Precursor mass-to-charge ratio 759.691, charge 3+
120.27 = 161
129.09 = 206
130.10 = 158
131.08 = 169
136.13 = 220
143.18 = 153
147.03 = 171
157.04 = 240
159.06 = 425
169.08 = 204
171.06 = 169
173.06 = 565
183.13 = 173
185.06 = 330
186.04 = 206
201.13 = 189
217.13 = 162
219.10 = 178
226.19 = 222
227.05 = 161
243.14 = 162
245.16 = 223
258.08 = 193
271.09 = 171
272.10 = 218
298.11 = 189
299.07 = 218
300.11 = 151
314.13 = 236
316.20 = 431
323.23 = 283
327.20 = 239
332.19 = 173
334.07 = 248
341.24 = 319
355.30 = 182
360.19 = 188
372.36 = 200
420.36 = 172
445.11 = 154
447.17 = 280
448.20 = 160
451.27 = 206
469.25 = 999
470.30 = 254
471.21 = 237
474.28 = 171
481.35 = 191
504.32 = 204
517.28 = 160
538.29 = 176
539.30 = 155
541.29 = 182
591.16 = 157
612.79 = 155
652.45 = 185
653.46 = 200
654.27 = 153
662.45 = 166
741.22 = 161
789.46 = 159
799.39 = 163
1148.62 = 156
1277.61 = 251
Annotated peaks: y1 (147.03); y3 (372.36); y4 (469.25); b2 (159.06); b3 (272.10); b5 (474.28); b8 (789.46); y1-H2O (129.09); y4-H2O (451.27); y5-H3PO4 (538.29); y6-H3PO4 (652.45); y7-H3PO4 (799.39); y10-H3PO4 (1148.62); y11-H3PO4 (1277.61); b4-H2O (341.24); a2 (131.08); y4 isotope (470.30)
Ranked matches: {"TGLSDMLALESDFFNS[+79.9663]PPKK": "98%"}
Mods: phosphorylation on S16
Monoisotopic mass: 2276.0436 Da
Backbone bonds with an ion: 7 of 19
Protein match: RNA polymerase I-specific transcription initiation factor RRN3 (Rrn3, B2RS91)
Position in protein: 27-46
Protein's organism: Mus musculus

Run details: Derived from Mus musculus. Mass spectrometer: Orbitrap Fusion Lumos. Fragments were measured at unit resolution, so match them within 0.5 m/z.